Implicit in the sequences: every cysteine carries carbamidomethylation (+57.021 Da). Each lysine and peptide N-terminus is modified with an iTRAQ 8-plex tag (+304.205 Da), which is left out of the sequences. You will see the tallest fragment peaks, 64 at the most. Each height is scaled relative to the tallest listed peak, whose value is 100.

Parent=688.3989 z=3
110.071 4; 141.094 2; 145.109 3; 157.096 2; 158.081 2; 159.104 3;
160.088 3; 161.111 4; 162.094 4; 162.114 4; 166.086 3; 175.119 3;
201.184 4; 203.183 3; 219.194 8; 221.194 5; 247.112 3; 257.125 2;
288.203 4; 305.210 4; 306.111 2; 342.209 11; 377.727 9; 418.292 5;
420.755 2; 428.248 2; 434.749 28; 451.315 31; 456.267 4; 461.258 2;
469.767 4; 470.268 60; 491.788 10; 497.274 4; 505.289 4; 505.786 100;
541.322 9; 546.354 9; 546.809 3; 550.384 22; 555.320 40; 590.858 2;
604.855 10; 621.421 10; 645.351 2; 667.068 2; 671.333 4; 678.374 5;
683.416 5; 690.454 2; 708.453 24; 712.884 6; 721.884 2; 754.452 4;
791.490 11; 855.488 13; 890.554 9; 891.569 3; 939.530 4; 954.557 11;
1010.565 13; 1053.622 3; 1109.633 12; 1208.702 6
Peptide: LQHANAAVVM[Oxidation]SAVK
Posterior probability: 99%
Close rivals: none found
Modified residues: oxidation on M10
Calculated monoisotopic mass: 2062.1819 Da
Mass error: -3.4 ppm
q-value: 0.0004
Protein match: Beta-adaptin appendage C-terminal subdomain domain-containing protein (PtAP1/2beta, B7S4C6)
Location: 252-265
Taxon: Phaeodactylum tricornutum
Measured neutral mass: 2062.175 Da
Fragment annotation:
mz,ion
451.315,y1 +K
550.384,y2 +V
621.421,y3 +A
708.453,y4 +S
855.488,y5 +M[Oxidation]
428.248,y5²⁺
954.557,y6 +V
1053.622,y7 +V
418.292,b1 +L
546.354,b2 +Q
683.416,b3 +H
342.209,b3²⁺
754.452,b4 +A
377.727,b4²⁺
434.749,b5²⁺ +N
939.530,b6 +A
470.268,b6²⁺
1010.565,b7 +A
505.786,b7²⁺
1109.633,b8 +V
555.320,b8²⁺
1208.702,b9 +V
604.855,b9²⁺
678.374,b10²⁺ +M[Oxidation]
721.884,b11²⁺ +S
791.490,y5-CH4SO
890.554,y6-CH4SO
461.258,b6-H2O²⁺
497.274,b7-NH3²⁺
546.809,b8-NH3²⁺
712.884,b11-H2O²⁺
667.068,prec-CH4SO³⁺
247.112,VM[Oxidation] internal
257.125,ANA internal
306.111,M[Oxidation]SA internal
110.071,immonium H
305.210,tag ion

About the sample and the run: The sample material stems from Phaeodactylum tricornutum. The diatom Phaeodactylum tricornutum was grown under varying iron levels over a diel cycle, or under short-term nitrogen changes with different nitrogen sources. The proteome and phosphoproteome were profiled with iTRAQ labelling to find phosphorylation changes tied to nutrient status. Conditions of this sample: material: cells. Digestion protease: trypsin. Data were collected on LTQ Orbitrap Velos.